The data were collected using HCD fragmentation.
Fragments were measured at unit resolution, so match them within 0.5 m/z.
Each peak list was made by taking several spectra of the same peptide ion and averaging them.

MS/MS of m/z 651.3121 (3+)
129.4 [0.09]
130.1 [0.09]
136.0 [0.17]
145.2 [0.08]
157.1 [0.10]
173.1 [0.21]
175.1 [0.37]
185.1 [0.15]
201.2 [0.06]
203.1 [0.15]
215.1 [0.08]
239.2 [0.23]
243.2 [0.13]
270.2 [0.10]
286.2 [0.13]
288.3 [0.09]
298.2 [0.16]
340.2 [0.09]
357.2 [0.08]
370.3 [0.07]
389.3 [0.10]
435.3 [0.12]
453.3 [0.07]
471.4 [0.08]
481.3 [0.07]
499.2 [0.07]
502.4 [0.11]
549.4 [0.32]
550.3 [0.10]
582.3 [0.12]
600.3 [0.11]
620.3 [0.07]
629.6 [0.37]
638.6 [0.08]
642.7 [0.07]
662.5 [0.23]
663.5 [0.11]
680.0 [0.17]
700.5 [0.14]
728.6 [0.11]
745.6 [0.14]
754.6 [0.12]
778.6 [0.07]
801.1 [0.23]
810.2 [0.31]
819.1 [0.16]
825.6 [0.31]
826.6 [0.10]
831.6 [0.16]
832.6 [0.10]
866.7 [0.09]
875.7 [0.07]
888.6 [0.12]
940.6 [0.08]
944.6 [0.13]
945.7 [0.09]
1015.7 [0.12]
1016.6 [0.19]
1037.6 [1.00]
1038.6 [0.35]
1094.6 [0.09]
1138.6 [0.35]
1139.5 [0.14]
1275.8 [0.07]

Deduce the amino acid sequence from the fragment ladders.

Taking the precursor at m/z 651.3121 with its charge of 3+, we get a neutral mass of 1950.914 Da.

y series (read from the C-terminus; start 19.018, water plus a proton):
y1 175.1: +156.1 = R
y2 288.3: +113.2 = L/I
y3 435.3: +147.0 = F
y4 549.4: +114.1 = N
y5 662.5: +113.1 = L/I
y6 825.6: +163.1 = Y
y7 940.6: +115.0 = D
y8 1037.6: +97.0 = P
y9 1138.6: +101.0 = T
y10 1275.8: +137.2 = H
Delta (MH+ - last y): 676.1 = residues left unassigned

Together the steps give (676.1 Da)HTPDYLNFLR, with each open stretch written as its mass. Mass does not tell L from I, so L stands for either.

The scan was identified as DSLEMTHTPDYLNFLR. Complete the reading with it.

DSLEMT weighs 676.274, for the gap of 676.1.
Calculated mass 1950.915 Da; observed 1950.914 Da.

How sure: firm, 99%
Fragment assignments: y1 175.1, y2 288.3, y3 435.3, y4 549.4, y5 662.5, y6 825.6, y7 940.6, y8 1037.6, y9 1138.6, y10 1275.8, y10²⁺ 638.6, y12²⁺ 754.6, y13²⁺ 819.1, y14²⁺ 875.7, b2 203.1, y1-H2O 157.1, y11-H2O²⁺ 680.0, y12-H2O²⁺ 745.6, y14-H2O²⁺ 866.7, b2-H2O 185.1, b3-H2O 298.2, y4+i 550.3, y5+i 663.5, y6+i 826.6, y8+i 1038.6, y9+i 1139.5